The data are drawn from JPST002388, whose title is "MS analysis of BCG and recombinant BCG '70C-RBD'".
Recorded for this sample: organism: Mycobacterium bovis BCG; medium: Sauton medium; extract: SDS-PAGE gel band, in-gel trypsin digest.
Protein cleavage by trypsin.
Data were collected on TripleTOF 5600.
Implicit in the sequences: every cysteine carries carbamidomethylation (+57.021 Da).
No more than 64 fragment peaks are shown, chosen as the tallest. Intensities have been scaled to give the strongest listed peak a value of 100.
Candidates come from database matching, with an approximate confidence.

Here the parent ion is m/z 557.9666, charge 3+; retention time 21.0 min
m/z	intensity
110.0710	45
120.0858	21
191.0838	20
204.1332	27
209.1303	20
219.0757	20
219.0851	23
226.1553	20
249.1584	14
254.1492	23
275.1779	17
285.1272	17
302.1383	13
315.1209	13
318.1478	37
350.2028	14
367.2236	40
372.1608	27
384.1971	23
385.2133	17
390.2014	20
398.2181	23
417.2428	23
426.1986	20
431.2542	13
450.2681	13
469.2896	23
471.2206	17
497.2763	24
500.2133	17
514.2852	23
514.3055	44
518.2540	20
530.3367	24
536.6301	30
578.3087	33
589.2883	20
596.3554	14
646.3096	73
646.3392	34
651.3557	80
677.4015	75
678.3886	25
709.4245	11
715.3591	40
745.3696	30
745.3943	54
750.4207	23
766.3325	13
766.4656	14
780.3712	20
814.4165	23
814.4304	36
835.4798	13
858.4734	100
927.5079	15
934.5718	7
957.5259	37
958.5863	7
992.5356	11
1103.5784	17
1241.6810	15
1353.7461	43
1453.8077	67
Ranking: {"M[Oxidation]AVLFHVLVGAQDAGK": 0.99}
Mods: oxidation on M1 | Monoisotopic mass: 1670.8814 Da | Intensity explained: 48% | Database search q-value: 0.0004 | Observed mass: 1670.878 Da | Order not fixed by the main ion series: M1-A2, D13-A14, G15-K16
Fragment annotation: 110.0710 = immonium H, 191.0838 = a2, 204.1332 = y2, 219.0757 = b2, 254.1492 = b3-CH4SO, 318.1478 = b3, 390.2014 = y4, 398.2181 = internal-LFH, 518.2540 = y5, 536.6301 = parent-CH4SO+++, 578.3087 = b5, 589.2883 = y6, 646.3096 = y7, 651.3557 = b6-CH4SO, 715.3591 = b6, 745.3943 = y8, 814.4304 = b7, 858.4734 = y9, 927.5079 = b8, 957.5259 = y10, 1241.6810 = y12, 1453.8077 = y14